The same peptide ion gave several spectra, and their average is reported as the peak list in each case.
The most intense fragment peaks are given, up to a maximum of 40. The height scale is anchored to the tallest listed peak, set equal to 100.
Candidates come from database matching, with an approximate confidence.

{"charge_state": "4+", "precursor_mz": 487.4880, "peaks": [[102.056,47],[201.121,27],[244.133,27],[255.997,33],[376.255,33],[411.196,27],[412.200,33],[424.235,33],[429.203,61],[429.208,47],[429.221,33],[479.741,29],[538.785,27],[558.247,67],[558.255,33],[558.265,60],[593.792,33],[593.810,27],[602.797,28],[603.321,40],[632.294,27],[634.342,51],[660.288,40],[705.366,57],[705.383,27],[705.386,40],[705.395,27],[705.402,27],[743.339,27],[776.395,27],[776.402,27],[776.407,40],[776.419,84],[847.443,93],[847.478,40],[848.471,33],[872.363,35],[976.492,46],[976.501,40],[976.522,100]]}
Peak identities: y3 +TKK (376.255), y5 +EE (634.342), y6 +A (705.383), y7 +A (776.419), y8 +A (847.443), y8^2 (424.235), y9 +E (976.492), y11^2 +EV (602.797), b2 +KD (244.133), b4 +NA (429.208), b5 +E (558.255), b7 +GQ (743.339), b8 +E (872.363), y9-H2O^2 (479.741), y11-H2O^2 (593.792), b4-H2O (411.196), EVEA internal (429.203), imm(E) (102.056)
Interpretation: KDNAEGQEVEAAAEETKK
Confidence: 0.99
Could also be: nothing close
PTMs: none | Order not fixed by the main ion series: K1-D2, N3-A4, G6-Q7, T16-K18

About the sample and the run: organism=Zea mays. Acquired with CID fragmentation.